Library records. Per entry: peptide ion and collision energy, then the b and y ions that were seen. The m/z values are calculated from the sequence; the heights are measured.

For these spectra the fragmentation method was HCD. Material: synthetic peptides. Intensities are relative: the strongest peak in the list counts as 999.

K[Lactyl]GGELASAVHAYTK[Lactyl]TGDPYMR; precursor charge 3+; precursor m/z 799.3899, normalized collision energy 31
158.09	5	b3 2+
175.12	380	y1
258.14	391	b2
306.16	39	y2
315.17	272	b3
341.15	99	y5 2+
420.19	26	y7 2+
444.21	398	b4
511.77	173	b10 2+
520.25	76	y8 2+
547.29	138	b11 2+
557.29	37	b5
566.28	999	y4
652.30	29	y10 2+
679.34	10	b13 2+
681.30	53	y5
715.36	44	b7
738.32	227	y6
756.35	244	y12 2+
786.40	121	b8
805.89	47	y13 2+
829.92	6	b15 2+
839.37	178	y7
841.40	65	y14 2+
884.92	135	y15 2+
885.47	41	b9
920.44	65	y16 2+
976.98	289	y17 2+
1039.49	115	y8
1041.50	168	y18 2+
1070.01	38	y19 2+
1093.56	8	b11
1098.52	315	y20 2+
1140.54	117	y9
1256.63	68	b12
1303.60	170	y10
1374.64	85	y11
1511.69	151	y12
1610.76	30	y13
1768.83	11	y15

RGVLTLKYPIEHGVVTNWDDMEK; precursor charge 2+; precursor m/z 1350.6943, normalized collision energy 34
147.11	445	y1
276.16	830	y2
407.20	804	y3
522.22	999	y4
637.25	643	y5
823.33	503	y6
937.37	489	y7
1038.42	813	y8
1137.49	782	y9
1277.64	315	b22 2+

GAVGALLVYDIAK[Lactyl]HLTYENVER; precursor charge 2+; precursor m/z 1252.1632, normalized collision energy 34
129.07	69	b2
175.12	394	y1
228.13	140	b3
285.16	90	b4
356.19	450	b5
469.28	600	b6
517.27	244	y4
582.36	425	b7
646.32	84	y5
681.43	209	b8
809.38	185	y6
910.43	471	y7
961.49	80	y15 2+
1018.03	97	y16 2+
1023.51	402	y8
1074.57	109	y17 2+
1138.60	89	y19 2+
1160.57	731	y9
1360.69	382	y10
1431.72	688	y11
1480.82	80	b14
1544.81	490	y12
1659.83	430	y13
1822.90	999	y14
1921.97	414	y15

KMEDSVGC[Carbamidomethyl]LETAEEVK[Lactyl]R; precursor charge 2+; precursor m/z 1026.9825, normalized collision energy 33
175.12	985	y1
389.19	548	b3
474.30	392	y3
504.21	651	b4
803.43	588	y6
904.47	758	y7
1033.52	999	y8
1146.60	608	y9
1363.65	870	y11

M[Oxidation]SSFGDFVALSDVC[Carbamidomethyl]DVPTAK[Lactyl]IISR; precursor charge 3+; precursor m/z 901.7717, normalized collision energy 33
175.12	36	y1
235.07	44	b2
262.15	60	y2
322.11	12	b3
344.72	4	y5 2+
375.24	56	y3
380.24	1	y6 2+
430.76	3	y7 2+
469.18	8	b4
479.29	151	y8 2+
488.32	67	y4
526.20	3	b5
528.82	8	y9 2+
641.22	30	b6
688.44	62	y5
759.47	81	y6
788.29	50	b7
860.52	94	y7
887.36	65	b8
908.98	5	y16 2+
957.57	999	y8
958.40	90	b9
1056.64	94	y9
1071.48	34	b10
1158.51	7	b11
1171.67	111	y10
1273.54	33	b12
1372.61	8	b13